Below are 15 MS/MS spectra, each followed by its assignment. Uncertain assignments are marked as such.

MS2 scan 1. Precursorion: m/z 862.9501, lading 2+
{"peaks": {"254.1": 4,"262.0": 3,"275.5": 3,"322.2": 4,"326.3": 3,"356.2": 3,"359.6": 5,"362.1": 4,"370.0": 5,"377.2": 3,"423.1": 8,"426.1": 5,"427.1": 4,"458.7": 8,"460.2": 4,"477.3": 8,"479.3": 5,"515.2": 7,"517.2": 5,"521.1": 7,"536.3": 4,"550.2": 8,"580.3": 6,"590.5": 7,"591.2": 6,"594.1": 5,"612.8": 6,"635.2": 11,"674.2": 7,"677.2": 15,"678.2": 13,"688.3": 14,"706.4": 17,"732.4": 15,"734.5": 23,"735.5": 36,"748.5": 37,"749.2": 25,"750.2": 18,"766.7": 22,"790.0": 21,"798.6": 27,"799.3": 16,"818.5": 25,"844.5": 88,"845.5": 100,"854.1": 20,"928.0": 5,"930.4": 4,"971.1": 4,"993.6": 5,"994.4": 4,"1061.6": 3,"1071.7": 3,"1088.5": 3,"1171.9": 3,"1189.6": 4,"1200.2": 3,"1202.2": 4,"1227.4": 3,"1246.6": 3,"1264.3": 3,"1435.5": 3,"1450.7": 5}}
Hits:
- LIATHTNLERDE[Carbamidomethyl]QK (0.50)
- LIATHTNLERD[Carbamidomethyl]EQK (0.25)
The peaks do not settle the modification site.
Peak labels (first sequence):
- 536.3: b5+
- 732.4: y5+
- 734.5: b7-NH3+
- 790.0: b13++
- 844.5: y6-NH3+
- 854.1: parent-H2O++
- 993.6: b9+
- 1088.5: y8+
- 1189.6: y9+
- 1246.6: b11-H2O+
- 1450.7: b12+

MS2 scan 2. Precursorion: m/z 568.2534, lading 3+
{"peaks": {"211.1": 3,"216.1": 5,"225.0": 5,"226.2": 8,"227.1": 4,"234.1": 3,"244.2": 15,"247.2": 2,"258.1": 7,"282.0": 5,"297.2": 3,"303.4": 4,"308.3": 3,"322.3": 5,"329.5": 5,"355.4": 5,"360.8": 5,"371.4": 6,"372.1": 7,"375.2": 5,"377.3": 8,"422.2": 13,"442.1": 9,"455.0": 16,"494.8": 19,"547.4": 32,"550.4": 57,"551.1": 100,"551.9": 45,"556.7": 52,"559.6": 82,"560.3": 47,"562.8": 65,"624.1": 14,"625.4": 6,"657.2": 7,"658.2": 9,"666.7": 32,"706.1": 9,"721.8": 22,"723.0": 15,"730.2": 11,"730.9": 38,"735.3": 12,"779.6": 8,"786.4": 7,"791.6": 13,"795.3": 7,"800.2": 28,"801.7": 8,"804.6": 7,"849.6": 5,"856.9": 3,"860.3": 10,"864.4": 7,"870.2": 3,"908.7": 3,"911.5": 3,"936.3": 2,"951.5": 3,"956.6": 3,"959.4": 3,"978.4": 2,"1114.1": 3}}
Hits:
- NEQEREIM[Oxidation]ND[Carbamidomethyl]HSK (0.35)
- NEQERE[Carbamidomethyl]IM[Oxidation]NDHSK (0.20)
- NEQE[Carbamidomethyl]REIM[Oxidation]NDHSK (0.10)
- NEQEREIM[Oxidation]NDH[Carbamidomethyl]SK (0.05)
The peaks do not settle the modification site.
Peak labels (first sequence):
- 234.1: y2+
- 244.2: b2+
- 371.4: y3+
- 372.1: b3+
- 666.7: y10++ or b10++
- 721.8: y11-NH3++ or y11-H2O++
- 730.2: y11++
- 735.3: b11++

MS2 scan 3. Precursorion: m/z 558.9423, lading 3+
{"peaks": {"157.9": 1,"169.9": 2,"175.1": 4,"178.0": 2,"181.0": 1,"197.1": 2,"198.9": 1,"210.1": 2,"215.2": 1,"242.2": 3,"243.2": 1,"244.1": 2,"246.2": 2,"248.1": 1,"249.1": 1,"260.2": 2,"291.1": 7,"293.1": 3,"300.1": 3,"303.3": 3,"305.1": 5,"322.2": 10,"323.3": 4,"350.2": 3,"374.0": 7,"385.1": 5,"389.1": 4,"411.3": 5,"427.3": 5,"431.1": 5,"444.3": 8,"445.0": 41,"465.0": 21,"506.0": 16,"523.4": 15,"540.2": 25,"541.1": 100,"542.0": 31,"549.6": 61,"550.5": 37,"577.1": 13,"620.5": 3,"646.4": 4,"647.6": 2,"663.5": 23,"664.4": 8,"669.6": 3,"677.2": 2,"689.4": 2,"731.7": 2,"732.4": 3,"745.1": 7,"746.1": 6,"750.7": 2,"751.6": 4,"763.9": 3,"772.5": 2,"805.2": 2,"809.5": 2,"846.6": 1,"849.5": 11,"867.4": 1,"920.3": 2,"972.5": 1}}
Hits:
- WYSKED[Carbamidomethyl]YETLKR (0.20)
- WYSKE[Carbamidomethyl]DYETLKR (0.10)
The peaks do not settle the modification site.
Peak labels (first sequence):
- 175.1: y1+
- 303.3: y2+
- 322.2: a2+
- 350.2: b2+
- 506.0: b7-H2O++
- 646.4: y5+
- 647.6: y5+ isotope
- 663.5: y10++
- 677.2: b5-NH3+
- 745.1: y11++
- 809.5: y6+

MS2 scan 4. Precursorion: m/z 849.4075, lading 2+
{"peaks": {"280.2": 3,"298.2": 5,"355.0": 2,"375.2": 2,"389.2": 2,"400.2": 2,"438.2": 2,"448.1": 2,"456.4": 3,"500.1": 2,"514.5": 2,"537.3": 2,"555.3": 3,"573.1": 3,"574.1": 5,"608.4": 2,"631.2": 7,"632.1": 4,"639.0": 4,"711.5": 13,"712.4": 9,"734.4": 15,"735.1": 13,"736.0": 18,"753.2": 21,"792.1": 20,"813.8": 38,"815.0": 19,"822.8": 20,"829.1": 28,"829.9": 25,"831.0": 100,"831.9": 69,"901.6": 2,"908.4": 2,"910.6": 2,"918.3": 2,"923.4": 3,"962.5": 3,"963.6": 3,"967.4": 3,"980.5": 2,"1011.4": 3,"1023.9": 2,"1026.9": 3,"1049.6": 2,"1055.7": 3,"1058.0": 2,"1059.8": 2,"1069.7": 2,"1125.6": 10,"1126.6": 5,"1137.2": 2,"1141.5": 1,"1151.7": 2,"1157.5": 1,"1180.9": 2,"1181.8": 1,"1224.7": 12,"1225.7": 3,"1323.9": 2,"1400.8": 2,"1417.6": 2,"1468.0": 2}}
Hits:
- TEGSVVYEDSLELEK (0.90)
Error: -2.3 ppm
Cleavages seen: 6 of 14
Cleavage: one end was not made by the enzyme
Peak labels:
- 375.2: b4+
- 389.2: y3+
- 456.4: b5-H2O+
- 555.3: b6-H2O+
- 734.4: y13++
- 980.5: b9+
- 1049.6: b10-H2O+
- 1125.6: y9+
- 1126.6: y9+ isotope
- 1224.7: y10+
- 1225.7: y10+ isotope

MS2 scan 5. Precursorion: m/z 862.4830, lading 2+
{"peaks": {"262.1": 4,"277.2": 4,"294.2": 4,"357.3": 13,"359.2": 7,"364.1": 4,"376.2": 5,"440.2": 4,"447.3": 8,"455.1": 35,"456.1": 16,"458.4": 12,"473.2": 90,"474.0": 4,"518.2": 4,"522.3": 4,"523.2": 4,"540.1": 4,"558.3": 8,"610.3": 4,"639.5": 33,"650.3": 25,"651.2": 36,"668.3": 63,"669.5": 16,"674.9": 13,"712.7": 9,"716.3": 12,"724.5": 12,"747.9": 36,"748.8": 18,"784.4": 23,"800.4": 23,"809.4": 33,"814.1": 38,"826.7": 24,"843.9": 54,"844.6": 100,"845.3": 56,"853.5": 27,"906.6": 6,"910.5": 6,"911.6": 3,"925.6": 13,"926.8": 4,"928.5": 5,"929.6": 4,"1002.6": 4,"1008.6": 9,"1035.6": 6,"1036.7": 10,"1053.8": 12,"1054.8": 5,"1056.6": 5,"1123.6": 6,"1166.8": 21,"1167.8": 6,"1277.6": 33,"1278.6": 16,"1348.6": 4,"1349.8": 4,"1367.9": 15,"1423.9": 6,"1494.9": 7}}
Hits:
- TQAAE[Carbamidomethyl]LQEKPLTPLK (0.70)
Peak labels:
- 357.3: y3+
- 440.2: y4-H2O+
- 458.4: y4+
- 540.1: b5-H2O+
- 558.3: b5+
- 668.3: y6+
- 669.5: y6+ isotope
- 712.7: y12++
- 747.9: y13++
- 853.5: parent-H2O++
- 910.5: b8-H2O+
- 911.6: b8-H2O+ isotope
- 925.6: y8+
- 926.8: y8+ isotope
- 928.5: b8+
- 929.6: b8+ isotope
- 1035.6: y9-H2O+
- 1036.7: y9-NH3+
- 1053.8: y9+
- 1054.8: y9+ isotope
- 1056.6: b9+
- 1166.8: y10+
- 1167.8: y10+ isotope
- 1367.9: b12+
- 1423.9: y12+
- 1494.9: y13+

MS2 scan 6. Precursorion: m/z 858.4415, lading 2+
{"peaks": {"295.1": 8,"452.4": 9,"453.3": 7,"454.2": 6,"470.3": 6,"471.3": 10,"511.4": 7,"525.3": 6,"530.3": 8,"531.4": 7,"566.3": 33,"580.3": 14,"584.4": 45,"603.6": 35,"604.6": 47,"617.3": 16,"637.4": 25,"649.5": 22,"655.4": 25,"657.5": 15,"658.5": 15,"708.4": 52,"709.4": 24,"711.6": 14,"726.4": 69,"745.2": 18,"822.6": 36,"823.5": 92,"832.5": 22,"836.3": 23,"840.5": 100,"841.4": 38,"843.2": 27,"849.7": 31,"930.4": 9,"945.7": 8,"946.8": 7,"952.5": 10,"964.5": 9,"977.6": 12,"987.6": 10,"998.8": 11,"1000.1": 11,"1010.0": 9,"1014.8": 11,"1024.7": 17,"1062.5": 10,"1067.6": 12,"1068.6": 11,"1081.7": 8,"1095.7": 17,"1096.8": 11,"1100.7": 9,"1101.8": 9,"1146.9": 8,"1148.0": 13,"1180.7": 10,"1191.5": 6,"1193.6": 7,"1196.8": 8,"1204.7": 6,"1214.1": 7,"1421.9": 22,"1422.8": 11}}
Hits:
- [Formyl]-EHPTQAFLDLFTIR (0.35)
Peak labels:
- 295.1: b2+
- 649.5: y5+
- 711.6: y12++
- 849.7: parent-H2O++
- 952.5: b8+
- 1024.7: y8+
- 1067.6: b9+
- 1095.7: y9+
- 1096.8: y9+ isotope
- 1180.7: b10+
- 1421.9: y12+
- 1422.8: y12+ isotope

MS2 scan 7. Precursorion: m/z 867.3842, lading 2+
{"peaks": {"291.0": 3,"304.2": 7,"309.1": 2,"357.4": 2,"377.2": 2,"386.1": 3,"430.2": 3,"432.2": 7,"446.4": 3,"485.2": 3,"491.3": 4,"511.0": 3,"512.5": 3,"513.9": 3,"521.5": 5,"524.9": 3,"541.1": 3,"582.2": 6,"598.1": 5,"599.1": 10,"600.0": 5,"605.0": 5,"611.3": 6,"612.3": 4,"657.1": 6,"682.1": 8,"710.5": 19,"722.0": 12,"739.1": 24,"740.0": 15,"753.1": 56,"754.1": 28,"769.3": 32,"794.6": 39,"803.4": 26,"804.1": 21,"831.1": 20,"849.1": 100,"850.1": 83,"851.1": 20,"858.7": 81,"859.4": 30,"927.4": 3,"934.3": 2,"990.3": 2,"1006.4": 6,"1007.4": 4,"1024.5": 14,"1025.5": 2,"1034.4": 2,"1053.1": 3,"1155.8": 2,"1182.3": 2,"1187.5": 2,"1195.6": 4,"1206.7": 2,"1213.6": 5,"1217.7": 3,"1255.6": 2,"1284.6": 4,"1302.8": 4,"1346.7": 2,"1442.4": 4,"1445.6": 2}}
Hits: no peptide assigned

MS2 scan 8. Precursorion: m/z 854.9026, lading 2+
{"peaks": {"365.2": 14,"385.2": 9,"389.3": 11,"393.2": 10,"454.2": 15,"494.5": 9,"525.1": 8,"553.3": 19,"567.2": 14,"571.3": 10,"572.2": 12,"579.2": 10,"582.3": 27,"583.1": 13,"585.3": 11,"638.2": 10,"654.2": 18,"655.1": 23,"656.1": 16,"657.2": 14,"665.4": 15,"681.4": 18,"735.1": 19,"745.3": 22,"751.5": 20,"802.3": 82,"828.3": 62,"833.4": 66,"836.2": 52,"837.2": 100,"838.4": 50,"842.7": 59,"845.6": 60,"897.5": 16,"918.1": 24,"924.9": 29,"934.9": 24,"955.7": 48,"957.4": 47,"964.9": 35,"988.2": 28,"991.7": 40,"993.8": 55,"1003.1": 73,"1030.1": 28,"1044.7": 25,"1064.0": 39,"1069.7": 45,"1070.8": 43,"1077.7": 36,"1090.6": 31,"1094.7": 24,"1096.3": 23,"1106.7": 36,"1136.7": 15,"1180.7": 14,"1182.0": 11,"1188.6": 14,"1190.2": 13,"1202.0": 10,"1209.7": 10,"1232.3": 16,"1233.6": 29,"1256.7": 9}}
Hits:
- YSNSDAIIYVGC[Carbamidomethyl]FAK isolated at M+1 (0.40)
Peak labels:
- 365.2: y3+ or b3+
- 525.1: y4+
- 567.2: b5+
- 571.3: y10++
- 582.3: y5+
- 583.1: y5+ isotope
- 638.2: b6+
- 681.4: y6+
- 751.5: b7+
- 845.6: parent-H2O++
- 957.4: y8+
- 1256.7: y11+

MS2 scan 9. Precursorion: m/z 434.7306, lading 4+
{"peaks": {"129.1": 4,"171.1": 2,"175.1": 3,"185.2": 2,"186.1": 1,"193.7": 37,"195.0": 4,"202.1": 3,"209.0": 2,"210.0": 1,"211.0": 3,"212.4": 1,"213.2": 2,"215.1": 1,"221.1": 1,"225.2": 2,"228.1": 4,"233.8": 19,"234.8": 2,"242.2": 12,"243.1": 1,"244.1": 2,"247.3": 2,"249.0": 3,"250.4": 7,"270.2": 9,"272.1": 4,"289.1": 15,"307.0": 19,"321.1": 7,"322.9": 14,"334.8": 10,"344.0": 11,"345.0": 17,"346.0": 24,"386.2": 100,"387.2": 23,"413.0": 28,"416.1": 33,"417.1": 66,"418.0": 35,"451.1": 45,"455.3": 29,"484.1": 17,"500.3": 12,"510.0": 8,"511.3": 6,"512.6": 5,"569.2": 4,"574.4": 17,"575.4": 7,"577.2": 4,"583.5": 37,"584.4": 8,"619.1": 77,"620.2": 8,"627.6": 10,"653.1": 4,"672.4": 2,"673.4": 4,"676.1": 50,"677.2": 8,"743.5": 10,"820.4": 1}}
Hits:
- VIYHLH[Carbamidomethyl]PTFANPNR (0.45)
- VIYH[Carbamidomethyl]LHPTFANPNR (0.15)
- [Carbamidomethyl]-VIYHLHPTFANPNR (0.10)
The peaks do not settle the modification site.
Peak labels (first sequence):
- 175.1: y1+
- 193.7: y3++
- 213.2: b2+
- 272.1: y2-NH3+
- 289.1: y2+
- 386.2: y3+
- 387.2: y3+ isotope
- 413.0: b10+++
- 451.1: b11+++
- 500.3: y4+
- 510.0: b8++
- 574.4: b9-H2O++
- 583.5: b9++
- 619.1: b10++
- 676.1: b11++

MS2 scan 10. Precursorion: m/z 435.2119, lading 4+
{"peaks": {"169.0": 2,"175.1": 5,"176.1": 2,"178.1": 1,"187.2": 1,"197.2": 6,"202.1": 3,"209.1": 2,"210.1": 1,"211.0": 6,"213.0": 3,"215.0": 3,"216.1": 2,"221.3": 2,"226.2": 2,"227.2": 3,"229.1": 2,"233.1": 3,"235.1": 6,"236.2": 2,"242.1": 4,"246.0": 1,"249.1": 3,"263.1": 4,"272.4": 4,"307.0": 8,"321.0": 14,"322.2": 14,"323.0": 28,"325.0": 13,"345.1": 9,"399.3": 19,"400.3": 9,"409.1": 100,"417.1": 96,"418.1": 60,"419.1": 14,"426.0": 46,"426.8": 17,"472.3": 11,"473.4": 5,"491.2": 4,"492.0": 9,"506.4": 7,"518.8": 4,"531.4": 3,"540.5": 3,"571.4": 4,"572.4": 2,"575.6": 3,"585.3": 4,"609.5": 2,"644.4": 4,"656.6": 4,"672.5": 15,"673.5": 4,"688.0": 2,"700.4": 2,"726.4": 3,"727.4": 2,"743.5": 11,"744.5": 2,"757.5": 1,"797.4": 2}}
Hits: unknown

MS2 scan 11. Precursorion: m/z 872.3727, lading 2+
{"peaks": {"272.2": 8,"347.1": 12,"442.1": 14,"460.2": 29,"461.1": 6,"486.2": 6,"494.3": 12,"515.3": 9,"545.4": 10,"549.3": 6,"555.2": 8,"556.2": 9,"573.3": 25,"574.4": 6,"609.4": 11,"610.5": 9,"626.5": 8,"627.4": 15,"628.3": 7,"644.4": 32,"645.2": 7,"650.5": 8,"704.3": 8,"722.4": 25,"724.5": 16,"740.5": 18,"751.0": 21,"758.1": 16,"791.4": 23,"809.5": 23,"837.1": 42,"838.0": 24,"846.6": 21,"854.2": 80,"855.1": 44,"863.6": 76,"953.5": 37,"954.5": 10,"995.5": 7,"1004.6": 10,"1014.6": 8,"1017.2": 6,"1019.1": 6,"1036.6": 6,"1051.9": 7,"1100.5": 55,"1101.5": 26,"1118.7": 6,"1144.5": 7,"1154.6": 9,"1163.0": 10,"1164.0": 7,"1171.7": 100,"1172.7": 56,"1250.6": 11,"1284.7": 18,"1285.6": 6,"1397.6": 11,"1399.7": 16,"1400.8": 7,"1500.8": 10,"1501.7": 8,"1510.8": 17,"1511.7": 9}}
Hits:
- AD[Carbamidomethyl]TDLAM[Oxidation]NDDDFLSK (0.65)
- [Carbamidomethyl]-ADTDLAM[Oxidation]NDDDFLSK (0.05)
The peaks do not settle the modification site.
Peak labels (first sequence):
- 442.1: b4-H2O+
- 460.2: b4+
- 461.1: b4+ isotope
- 494.3: y4+
- 545.4: a5+
- 555.2: b5-H2O+
- 573.3: b5+
- 574.4: b5+ isotope
- 609.4: y5+
- 626.5: b6-H2O+
- 627.4: b6-NH3+
- 628.3: b6-NH3+ isotope
- 644.4: b6+
- 645.2: b6+ isotope
- 724.5: y6+
- 751.0: y13++
- 791.4: b7+
- 837.1: y14++
- 863.6: parent-H2O++
- 953.5: y8+
- 954.5: y8+ isotope
- 1100.5: y9+
- 1101.5: y9+ isotope
- 1154.6: y10-NH3+
- 1171.7: y10+
- 1172.7: y10+ isotope
- 1250.6: b11+
- 1284.7: y11+
- 1285.6: y11+ isotope
- 1397.6: b12+
- 1399.7: y12+
- 1400.8: y12+ isotope
- 1500.8: y13+
- 1501.7: y13+ isotope
- 1510.8: b13+
- 1511.7: b13+ isotope

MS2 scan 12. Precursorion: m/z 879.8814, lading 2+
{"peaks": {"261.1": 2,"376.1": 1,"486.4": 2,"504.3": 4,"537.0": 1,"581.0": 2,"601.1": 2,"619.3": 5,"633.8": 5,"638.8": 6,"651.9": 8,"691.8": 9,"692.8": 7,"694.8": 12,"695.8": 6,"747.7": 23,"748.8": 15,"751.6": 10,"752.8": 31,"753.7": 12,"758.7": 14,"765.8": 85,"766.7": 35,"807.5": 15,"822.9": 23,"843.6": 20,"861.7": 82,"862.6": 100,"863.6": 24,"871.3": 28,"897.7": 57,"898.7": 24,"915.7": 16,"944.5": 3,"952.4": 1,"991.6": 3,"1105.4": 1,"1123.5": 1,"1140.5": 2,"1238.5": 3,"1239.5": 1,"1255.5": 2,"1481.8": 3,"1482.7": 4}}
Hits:
- QDGSYTYHSTN[Deamidated]KDNK (0.90)
Error: -0.6 ppm
Cleavages seen: 6 of 14
Peak labels:
- 261.1: y2+
- 504.3: y4+
- 601.1: y5-H2O+
- 619.3: y5+
- 758.7: y13++
- 807.5: y7+
- 944.5: y8+
- 952.4: b8+
- 1123.5: b10-NH3+
- 1140.5: b10+
- 1238.5: b11-NH3+
- 1239.5: b11-NH3+ isotope
- 1255.5: b11+
- 1481.8: b13-NH3+

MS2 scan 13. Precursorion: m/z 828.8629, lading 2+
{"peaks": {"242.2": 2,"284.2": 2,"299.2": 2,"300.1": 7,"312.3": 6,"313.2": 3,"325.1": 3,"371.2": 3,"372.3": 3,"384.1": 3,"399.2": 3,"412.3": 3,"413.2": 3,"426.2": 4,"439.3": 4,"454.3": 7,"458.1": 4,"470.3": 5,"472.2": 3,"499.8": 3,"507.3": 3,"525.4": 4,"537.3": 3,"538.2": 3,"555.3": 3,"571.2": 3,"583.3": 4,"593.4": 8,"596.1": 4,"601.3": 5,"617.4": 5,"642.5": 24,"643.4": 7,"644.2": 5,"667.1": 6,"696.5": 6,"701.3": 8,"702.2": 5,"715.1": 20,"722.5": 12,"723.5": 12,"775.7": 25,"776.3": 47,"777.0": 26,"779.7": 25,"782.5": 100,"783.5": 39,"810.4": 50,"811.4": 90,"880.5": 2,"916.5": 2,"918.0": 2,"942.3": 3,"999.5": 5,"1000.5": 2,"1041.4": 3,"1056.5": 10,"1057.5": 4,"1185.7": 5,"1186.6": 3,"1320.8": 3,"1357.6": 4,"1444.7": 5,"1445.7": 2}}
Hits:
- VLSGDEGYNED[Carbamidomethyl]M[Oxidation]VR (0.30)
- VLSGDEGYNE[Carbamidomethyl]DM[Oxidation]VR (0.05)
The peaks do not settle the modification site.
Peak labels (first sequence):
- 300.1: b3+
- 454.3: b5-H2O+
- 472.2: b5+
- 583.3: b6-H2O+
- 593.4: y4+
- 601.3: b6+
- 722.5: y5+
- 779.7: y13++
- 999.5: y7+
- 1000.5: y7+ isotope
- 1056.5: y8+
- 1057.5: y8+ isotope
- 1185.7: y9+
- 1186.6: y9+ isotope
- 1357.6: y11+
- 1444.7: y12+
- 1445.7: y12+ isotope

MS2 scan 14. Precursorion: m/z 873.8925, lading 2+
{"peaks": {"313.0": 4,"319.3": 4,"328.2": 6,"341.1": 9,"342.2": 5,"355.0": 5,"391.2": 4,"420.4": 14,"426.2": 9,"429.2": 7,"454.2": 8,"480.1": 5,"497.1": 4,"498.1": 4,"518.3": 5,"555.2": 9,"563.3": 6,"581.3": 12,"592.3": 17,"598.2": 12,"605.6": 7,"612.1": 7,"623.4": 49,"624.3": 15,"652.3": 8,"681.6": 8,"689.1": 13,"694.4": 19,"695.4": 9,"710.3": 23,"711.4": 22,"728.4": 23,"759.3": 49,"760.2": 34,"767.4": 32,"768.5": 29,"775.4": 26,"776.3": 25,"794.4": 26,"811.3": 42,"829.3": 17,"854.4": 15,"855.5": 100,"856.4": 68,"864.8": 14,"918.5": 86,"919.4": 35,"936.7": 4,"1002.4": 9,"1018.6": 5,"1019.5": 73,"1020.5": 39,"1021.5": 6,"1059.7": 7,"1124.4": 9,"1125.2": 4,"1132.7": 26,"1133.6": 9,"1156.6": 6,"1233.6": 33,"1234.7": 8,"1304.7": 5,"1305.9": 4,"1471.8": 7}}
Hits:
- VNN[Deamidated]NATLTPNDSNDEK (0.60)
- VNNN[Deamidated]ATLTPNDSNDEK (0.20)
- VN[Deamidated]NNATLTPNDSNDEK (0.20)
The peaks do not settle the modification site.
Peak labels (first sequence):
- 391.2: y3+
- 426.2: b4-NH3+
- 592.3: y5+
- 598.2: b6-NH3+
- 728.4: b7+
- 767.4: y14++
- 811.3: b8-H2O+
- 829.3: b8+
- 864.8: parent-H2O++
- 918.5: y8+
- 919.4: y8+ isotope
- 1002.4: y9-NH3+
- 1019.5: y9+
- 1020.5: y9+ isotope
- 1132.7: y10+
- 1133.6: y10+ isotope
- 1233.6: y11+
- 1234.7: y11+ isotope
- 1304.7: y12+
- 1471.8: b14+

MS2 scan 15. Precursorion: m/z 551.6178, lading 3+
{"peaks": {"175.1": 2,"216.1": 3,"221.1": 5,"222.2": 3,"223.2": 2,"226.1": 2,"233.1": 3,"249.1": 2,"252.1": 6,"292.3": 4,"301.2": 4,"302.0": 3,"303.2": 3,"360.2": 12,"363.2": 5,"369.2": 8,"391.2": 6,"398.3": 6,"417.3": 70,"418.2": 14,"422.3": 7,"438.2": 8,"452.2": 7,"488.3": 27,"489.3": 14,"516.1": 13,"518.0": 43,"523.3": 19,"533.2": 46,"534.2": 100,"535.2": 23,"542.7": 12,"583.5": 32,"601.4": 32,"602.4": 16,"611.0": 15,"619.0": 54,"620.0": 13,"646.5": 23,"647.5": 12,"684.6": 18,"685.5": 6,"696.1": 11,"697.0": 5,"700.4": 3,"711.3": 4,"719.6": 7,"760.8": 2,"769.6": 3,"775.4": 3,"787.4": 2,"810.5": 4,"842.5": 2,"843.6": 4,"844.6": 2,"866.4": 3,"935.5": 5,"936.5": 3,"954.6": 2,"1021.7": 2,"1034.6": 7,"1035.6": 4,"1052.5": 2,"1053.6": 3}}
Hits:
- [Carbamidomethyl]-SAFVEFGASVIAGGQR (0.65)
Peak labels:
- 175.1: y1+
- 216.1: b2+
- 360.2: y3+
- 363.2: b3+
- 417.3: y4+
- 418.2: y4+ isotope
- 488.3: y5+
- 518.0: b10-H2O++
- 523.3: y11-NH3++ or y11-H2O++
- 583.5: b11++
- 601.4: y6+
- 602.4: y6+ isotope
- 619.0: b12++
- 700.4: y7+
- 719.6: y14++
- 787.4: y8+
- 866.4: b8+
- 935.5: b9-H2O+
- 936.5: b9-H2O+ isotope
- 1034.6: b10-H2O+
- 1035.6: b10-H2O+ isotope
- 1052.5: b10+

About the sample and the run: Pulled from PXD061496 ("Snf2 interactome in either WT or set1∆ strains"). Species of origin: Saccharomyces cerevisiae. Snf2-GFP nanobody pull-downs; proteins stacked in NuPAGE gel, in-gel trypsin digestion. Proteins were subjected to digestion with trypsin. Spectra from Orbitrap Fusion. Low-resolution MS/MS; allow 0.5 m/z on fragment masses.